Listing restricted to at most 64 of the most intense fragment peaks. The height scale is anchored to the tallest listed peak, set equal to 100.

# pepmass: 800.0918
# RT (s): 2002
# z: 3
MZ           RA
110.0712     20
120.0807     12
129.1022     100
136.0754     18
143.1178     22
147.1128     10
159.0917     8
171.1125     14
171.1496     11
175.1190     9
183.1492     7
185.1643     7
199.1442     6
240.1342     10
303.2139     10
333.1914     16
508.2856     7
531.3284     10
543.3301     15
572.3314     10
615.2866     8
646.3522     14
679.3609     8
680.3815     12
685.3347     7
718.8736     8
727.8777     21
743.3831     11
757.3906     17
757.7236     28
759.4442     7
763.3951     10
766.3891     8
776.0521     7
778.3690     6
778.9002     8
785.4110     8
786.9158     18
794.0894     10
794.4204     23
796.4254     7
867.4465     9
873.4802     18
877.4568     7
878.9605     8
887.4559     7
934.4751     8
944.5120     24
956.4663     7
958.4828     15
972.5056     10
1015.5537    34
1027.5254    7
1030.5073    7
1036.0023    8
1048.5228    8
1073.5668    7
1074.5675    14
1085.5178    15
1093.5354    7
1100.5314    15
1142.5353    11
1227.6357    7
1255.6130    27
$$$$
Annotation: {"y1 +K": 147.11, "y2 +R": 303.21, "y4 +LD": 531.33, "y5 +D": 646.35, "y6 +I": 759.44, "y7 +N": 873.48, "y8 +A": 944.51, "y9 +A": 1015.55, "y9^2": 508.29, "y10^2 +K": 572.33, "y19^3": 743.38, "b2 +GL": 171.11, "b8": 956.47, "b9 +E": 1085.52, "b10 +G": 1142.54, "b11 +L": 1255.61, "b13^2 +KA": 727.88, "b14^2 +A": 763.40, "b17^2 +NID": 934.48, "b19^2 +LD": 1048.52, "y1-18": 129.10, "y14-17^2": 778.90, "b13-18^2": 718.87, "a2": 143.12, "parent-18^3": 794.09, "parent-17^3": 794.42, "F immonium": 120.08, "Y immonium": 136.08}
Likeliest peptide: GLTYSRFMEGLKAANIDLDRK
Assignment confidence: 0.99
Calculated mass: 2397.2475 Da
Share of listed intensity explained: 56%
Bond coverage: 13 of 20
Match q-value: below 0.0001
Protein: Large ribosomal subunit protein bL20 (rplT, B2ULJ1)
Position in protein: 73-93
Organism: Akkermansia muciniphila
Neutral mass: 2397.254 Da
Residues the ladder does not order: G1-L2, T3-M8, L18-D19

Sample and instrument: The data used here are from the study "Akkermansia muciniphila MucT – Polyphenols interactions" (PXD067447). Sample source (organism): Akkermansia muciniphila ATCC BAA-835. Sample conditions: strain: MucT (ATCC BAA-835); material: cells; medium: basal medium; treatment: vehicle control; time: 21 h. Protein cleavage by trypsin. These are HCD spectra acquired on Orbitrap Exploris 480.